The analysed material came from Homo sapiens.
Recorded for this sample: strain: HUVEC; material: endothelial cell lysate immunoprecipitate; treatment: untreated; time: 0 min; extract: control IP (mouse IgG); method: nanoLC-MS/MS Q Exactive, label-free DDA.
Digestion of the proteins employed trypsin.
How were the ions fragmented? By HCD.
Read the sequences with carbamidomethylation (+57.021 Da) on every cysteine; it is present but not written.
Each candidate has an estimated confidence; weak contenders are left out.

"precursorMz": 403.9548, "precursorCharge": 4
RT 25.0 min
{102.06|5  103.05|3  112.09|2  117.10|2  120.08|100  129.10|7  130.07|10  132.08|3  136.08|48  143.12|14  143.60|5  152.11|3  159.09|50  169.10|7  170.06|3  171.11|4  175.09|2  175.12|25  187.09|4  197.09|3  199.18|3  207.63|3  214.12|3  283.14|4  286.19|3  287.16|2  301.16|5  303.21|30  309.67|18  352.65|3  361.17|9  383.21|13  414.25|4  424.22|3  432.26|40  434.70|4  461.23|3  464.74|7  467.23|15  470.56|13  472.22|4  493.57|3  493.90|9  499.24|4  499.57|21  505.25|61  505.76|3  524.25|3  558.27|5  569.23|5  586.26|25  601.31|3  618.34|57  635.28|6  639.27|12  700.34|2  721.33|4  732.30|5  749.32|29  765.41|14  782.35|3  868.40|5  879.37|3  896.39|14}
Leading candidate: VNERGEYFWEKR
Confidence: 99%
Alternatives: none close
Modifications: none; Formula: C73H105N21O21; Theoretical neutral mass: 1611.7794 Da; Mass error: +6.6 ppm; Share of listed intensity explained: 67%; Cleavages seen: 9 of 11; Species: Homo sapiens; Precursor neutral mass: 1611.790 Da; Order taken from the database: R4-E6
Ions assigned:
120.08 → imm F
505.25 → y11(3+)
618.34 → y4
159.09 → imm W
136.08 → imm Y
432.26 → y3
303.21 → y2
175.12 → y1
309.67 → y4(2+)
467.23 → y10(3+)
765.41 → y5
383.21 → y5(2+)
464.74 → y6(2+)
143.60 → y2-NH3(2+)
301.16 → y4-NH3(2+)
102.06 → imm E
414.25 → y3-H2O
472.22 → int(ERGE)
197.09 → b2-NH3
152.11 → y2(2+)
424.22 → y9(3+)
214.12 → b2
601.31 → y4-NH3
207.63 → y3-H2O(2+)
286.19 → y2-NH3
112.09 → imm R-NH3
700.34 → y10(2+)